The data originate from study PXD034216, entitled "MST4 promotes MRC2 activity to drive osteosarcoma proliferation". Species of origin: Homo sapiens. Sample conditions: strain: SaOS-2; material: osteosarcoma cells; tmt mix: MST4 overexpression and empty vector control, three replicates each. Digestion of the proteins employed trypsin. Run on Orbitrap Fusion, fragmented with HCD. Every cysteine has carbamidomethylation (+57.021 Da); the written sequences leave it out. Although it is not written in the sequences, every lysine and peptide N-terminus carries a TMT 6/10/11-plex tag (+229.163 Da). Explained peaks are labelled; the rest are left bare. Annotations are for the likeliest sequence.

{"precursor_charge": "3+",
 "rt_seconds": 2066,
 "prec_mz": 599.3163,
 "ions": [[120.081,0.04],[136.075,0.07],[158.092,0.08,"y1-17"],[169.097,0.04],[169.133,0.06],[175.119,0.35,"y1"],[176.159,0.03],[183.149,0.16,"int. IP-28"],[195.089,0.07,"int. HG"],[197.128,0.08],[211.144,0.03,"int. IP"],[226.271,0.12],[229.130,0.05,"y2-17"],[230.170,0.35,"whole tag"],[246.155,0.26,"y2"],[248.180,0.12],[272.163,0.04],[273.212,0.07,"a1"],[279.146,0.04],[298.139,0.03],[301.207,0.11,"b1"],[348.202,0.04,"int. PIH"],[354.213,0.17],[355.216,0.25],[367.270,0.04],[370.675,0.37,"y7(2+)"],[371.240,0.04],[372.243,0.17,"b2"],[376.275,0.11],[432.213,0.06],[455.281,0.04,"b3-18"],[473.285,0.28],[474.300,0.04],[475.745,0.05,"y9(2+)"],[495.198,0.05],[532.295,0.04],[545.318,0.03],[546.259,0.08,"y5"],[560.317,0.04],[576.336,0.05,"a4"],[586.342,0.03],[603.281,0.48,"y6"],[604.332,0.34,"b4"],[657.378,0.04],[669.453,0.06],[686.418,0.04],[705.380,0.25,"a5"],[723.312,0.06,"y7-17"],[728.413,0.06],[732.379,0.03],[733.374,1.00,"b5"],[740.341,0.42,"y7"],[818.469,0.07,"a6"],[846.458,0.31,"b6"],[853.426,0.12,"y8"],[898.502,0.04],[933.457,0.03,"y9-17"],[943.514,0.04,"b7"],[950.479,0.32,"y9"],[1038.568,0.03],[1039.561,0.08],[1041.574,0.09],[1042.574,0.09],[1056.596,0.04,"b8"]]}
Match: AATMEIPIHGNGEAR (near certain, 99%)
PTMs: only the fixed ones
Molecular formula: C73[13C]4H127N22[15N]O24S
Monoisotopic mass: 1794.9250 Da
Precursor error: +1.2 ppm
Matched intensity: 71%
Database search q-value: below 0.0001
Organism: Homo sapiens
Measured neutral mass: 1794.927 Da
Residues whose order the peaks leave open: T3-M4, N11-E13